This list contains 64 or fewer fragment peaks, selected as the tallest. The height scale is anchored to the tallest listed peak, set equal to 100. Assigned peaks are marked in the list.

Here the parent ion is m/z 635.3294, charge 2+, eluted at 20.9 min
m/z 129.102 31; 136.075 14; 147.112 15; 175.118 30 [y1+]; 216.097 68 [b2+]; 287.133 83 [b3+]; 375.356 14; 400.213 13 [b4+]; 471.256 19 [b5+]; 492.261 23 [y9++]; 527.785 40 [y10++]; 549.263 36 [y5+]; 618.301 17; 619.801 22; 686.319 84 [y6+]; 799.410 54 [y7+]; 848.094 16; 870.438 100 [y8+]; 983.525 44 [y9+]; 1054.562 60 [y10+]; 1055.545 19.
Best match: SQALALHSESAR
How sure: 0.99
Other contenders: nothing close
Formula: C52H88N18O19; Error: -2.4 ppm; Bonds covered: 7 of 11; Protein match: Ufm1-specific protease (odr-8, Q94218); Location: 363-374; Residues the ladder does not order: S1-Q2, S8-A11

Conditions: The origin of the sample is Caenorhabditis elegans. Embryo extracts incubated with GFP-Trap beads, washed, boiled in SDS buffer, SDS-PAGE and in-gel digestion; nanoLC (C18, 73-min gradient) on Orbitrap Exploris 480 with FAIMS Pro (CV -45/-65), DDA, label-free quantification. Conditions of this sample: material: embryos; treatment: heat stress (26 °C); extract: GFP-Trap immunoprecipitation. Cleavage enzyme: trypsin. Instrument: Orbitrap Exploris 480; fragmentation: HCD.